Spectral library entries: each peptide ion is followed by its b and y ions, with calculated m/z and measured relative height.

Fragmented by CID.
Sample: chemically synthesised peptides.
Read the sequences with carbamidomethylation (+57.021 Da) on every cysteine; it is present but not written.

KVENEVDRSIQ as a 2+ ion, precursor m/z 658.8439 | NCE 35
    585.8093 100 [b10++]
    1089.5171 76 [y9]
    503.2936 58 [y4]
    960.4745 53 [y8]
    717.3890 49 [y6]
    1170.6113 47 [b10]
    1188.5854 46 [y10]
    814.3941 43 [b7]
    618.3206 42 [y5]
    846.4316 23 [y7]
    529.2673 21 [b9++]
    600.2988 14 [b5]
    594.7964 14 [y10++]
    699.3672 13 [b6]
    357.2133 13 [b3]
    1057.5272 9 [b9]
    970.4952 8 [b8]
    485.7513 7 [b8++]
    471.2562 5 [b4]
    228.1707 4 [b2]
    545.2622 3 [y9++]
    260.1605 3 [y2]
    359.1981 1 [y6++]
    480.7409 1 [y8++]
    347.1925 1 [y3]
    350.1872 1 [b6++]

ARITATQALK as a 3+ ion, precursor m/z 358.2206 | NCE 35
    307.6847 100 [b6++]
    331.2340 98 [y3]
    459.2926 80 [y4]
    280.6738 78 [y5++]
    463.7745 72 [b9++]
    341.2296 63 [b3]
    513.3143 58 [b5]
    147.1128 55 [y1]
    442.2773 48 [b4]
    407.2325 46 [b8++]
    560.3402 42 [y5]
    371.7140 31 [b7++]
    221.6423 28 [b4++]
    260.1969 27 [y2]
    230.1499 19 [y4++]
    316.1923 18 [y6++]
    257.1608 18 [b5++]
    614.3621 14 [b6]
    631.3774 13 [y6]
    228.1455 13 [b2]
    423.2582 9 [y8++]
    501.3087 6 [y9++]
    813.4577 2 [b8]
    166.1206 1 [y3++]
    171.1184 1 [b3++]
    742.4206 1 [b7]
    732.4250 1 [y7]

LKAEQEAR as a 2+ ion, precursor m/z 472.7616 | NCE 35
    703.3369 100 [y6]
    416.2196 26 [y7++]
    246.1561 15 [y2]
    242.1863 14 [b2]
    699.3672 13 [b6]
    632.2998 12 [y5]
    503.2572 9 [y4]
    770.4043 6 [b7]
    175.1190 6 [y1]
    442.2660 5 [b4]
    313.2234 2 [b3]
    570.3246 2 [b5]
    375.1987 2 [y3]
    385.7058 1 [b7++]
    350.1872 1 [b6++]
    831.4319 1 [y7]
    352.1721 1 [y6++]

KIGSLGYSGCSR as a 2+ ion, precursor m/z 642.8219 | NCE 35
    786.3199 100 [y7]
    1043.4575 98 [y10]
    1156.5415 53 [y11]
    578.7744 40 [y11++]
    566.2351 28 [y5]
    899.4040 25 [y8]
    729.2985 25 [y6]
    499.3239 20 [b5]
    556.3453 15 [b6]
    479.2031 14 [y4]
    986.4360 12 [y9]
    719.4086 11 [b7]
    555.7661 9 [b11++]
    262.1510 6 [y2]
    522.2324 5 [y10++]
    1110.5248 5 [b11]
    242.1863 5 [b2]
    806.4407 5 [b8]
    512.2501 4 [b10++]
    1023.4928 3 [b10]
    422.1816 3 [y3]
    365.1529 3 [y6++]
    386.2398 3 [b4]
    360.2080 2 [b7++]
    432.2347 2 [b9++]
    493.7216 2 [y9++]
    299.2078 2 [b3]
    450.2056 2 [y8++]
    863.4622 1 [b9]

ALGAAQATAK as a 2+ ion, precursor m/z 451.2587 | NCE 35
    717.3890 100 [y8]
    589.3304 30 [y6]
    185.1284 29 [b2]
    313.1870 14 [b4]
    518.2933 10 [y5]
    359.1981 8 [y8++]
    384.2242 8 [b5]
    415.7402 7 [y9++]
    242.1499 6 [b3]
    660.3675 6 [y7]
    390.2347 6 [y4]
    319.1976 4 [y3]
    684.3675 4 [b8]
    218.1499 3 [y2]
    583.3198 3 [b7]
    512.2827 3 [b6]
    755.4046 3 [b9]
    147.1128 1 [y1]
    295.1689 1 [y6++]
    330.6874 1 [y7++]
    830.4730 1 [y9]

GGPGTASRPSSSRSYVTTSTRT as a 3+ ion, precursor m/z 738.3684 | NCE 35
    765.3813 100 [y14++]
    765.4101 100 [y7]
    684.3423 48 [b8]
    599.7998 45 [b13++]
    666.3417 43 [y6]
    1015.5055 40 [y9]
    955.4592 28 [b11]
    969.4692 27 [b20++]
    928.4734 24 [y8]
    629.8229 20 [y11++]
    918.9454 20 [b19++]
    643.3158 16 [b14++]
    565.2940 16 [y5]
    875.4294 16 [b18++]
    586.3069 12 [y10++]
    824.9055 12 [b17++]
    724.8475 12 [b15++]
    774.3817 10 [b16++]
    673.3389 9 [y12++]
    464.2463 9 [y4]
    1042.4912 6 [b12]
    972.9903 5 [y18++]
    521.7493 4 [b12++]
    886.9479 4 [y16++]
    377.2143 4 [y3]
    370.1721 4 [b5]
    528.2413 4 [b7]
    269.1244 3 [b4]
    868.4272 3 [b10]
    1001.5010 3 [y19++]
    922.4665 2 [y17++]
    441.2092 2 [b6]
    781.3951 2 [b9]
    843.4319 2 [y15++]
    1047.5198 2 [b21++]
    276.1666 2 [y2]
    1050.0275 1 [y20++]
    1198.5923 1 [b13]
    283.1506 1 [y5++]
    1258.6385 1 [y11]
    333.6745 1 [y6++]
    383.2087 1 [y7++]
    508.2564 1 [y9++]
    1432.7026 1 [y13]
    478.2332 1 [b11++]
    212.1030 1 [b3]
    391.2012 1 [b9++]
    1078.5382 1 [y21++]
    1285.6244 1 [b14]
    1937.9312 1 [b20]
    1345.6707 1 [y12]